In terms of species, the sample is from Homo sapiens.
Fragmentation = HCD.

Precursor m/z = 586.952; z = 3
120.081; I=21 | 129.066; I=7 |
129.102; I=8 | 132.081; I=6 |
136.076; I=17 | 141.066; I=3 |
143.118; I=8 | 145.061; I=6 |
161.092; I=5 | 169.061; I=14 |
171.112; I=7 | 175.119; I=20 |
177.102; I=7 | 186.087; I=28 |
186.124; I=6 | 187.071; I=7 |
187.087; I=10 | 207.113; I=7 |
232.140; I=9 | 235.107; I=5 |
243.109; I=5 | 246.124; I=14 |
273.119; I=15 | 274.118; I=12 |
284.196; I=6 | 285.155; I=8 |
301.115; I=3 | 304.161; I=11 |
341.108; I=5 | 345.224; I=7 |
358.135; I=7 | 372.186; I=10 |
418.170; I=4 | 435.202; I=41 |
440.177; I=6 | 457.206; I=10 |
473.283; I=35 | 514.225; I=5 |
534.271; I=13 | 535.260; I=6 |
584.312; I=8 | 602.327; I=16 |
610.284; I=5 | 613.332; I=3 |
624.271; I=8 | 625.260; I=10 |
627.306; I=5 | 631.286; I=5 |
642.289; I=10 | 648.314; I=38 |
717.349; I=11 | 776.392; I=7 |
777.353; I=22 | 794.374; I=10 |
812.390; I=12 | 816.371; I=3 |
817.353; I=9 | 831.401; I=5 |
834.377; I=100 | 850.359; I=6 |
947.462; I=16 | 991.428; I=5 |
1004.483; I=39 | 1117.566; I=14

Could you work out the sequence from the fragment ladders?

Precursor: m/z 586.952; charge: 3+; neutral mass: 1757.834 Da.

Take water plus a proton (19.018) as the start and read the y series from the C-terminus:
y1 175.119: +156.101 = R
y2 304.161: +129.042 = E
y3 435.202: +131.041 = M
y4 534.271: +99.069 = V
y5 648.314: +114.043 = N
y6 777.353: +129.039 = E
y7 834.377: +57.024 = G
y8 947.462: +113.085 = L/I
y9 1004.483: +57.021 = G
y10 1117.566: +113.083 = L/I
From the last y ion to the intact peptide (MH+): 641.28 = a gap that this step does not resolve

b series, read from the N-terminus, starting from a proton (1.007):
b2 186.087: +185.080 = a gap that could be A + N, or G + Q
b3 243.109: +57.022 = G
b4 358.135: +115.026 = D
b5 457.206: +99.071 = V
b6 514.225: +57.019 = G
b7 642.289: +128.064 = Q
b9 812.390: +170.101 = a gap that could be A + V, or G + L/I

Sequence with mass gaps: (185.080 Da)GDVGQLGLGENVMER. Mass does not tell L from I, so L stands for either.

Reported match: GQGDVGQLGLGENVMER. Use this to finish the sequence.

185.080 Da is GQ, whose residues add up to 185.080.
Calculated mass 1757.837 Da; observed 1757.834 Da.

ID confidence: very strong, 99%
Fragment ions: 143.12 = LG-CO internal; 169.06 = b2-NH3+; 171.11 = LG internal; 175.12 = y1+; 186.09 = b2+; 187.07 = GE internal; 243.11 = b3+; 284.20 = LGL internal; 285.16 = VGQ internal; 301.12 = QGD internal; 304.16 = y2+; 341.11 = b4-NH3+; 358.14 = b4+; 435.20 = y3+; 440.18 = b5-NH3+; 457.21 = b5+; 514.23 = b6+; 534.27 = y4+; 624.27 = b7-H2O+; 625.26 = b7-NH3+; 631.29 = y5-NH3+; 642.29 = b7+; 648.31 = y5+; 777.35 = y6+; 794.37 = b9-H2O+; 812.39 = b9+; 816.37 = y7-H2O+; 817.35 = y7-NH3+; 834.38 = y7+; 947.46 = y8+; 1004.48 = y9+; 1117.57 = y10+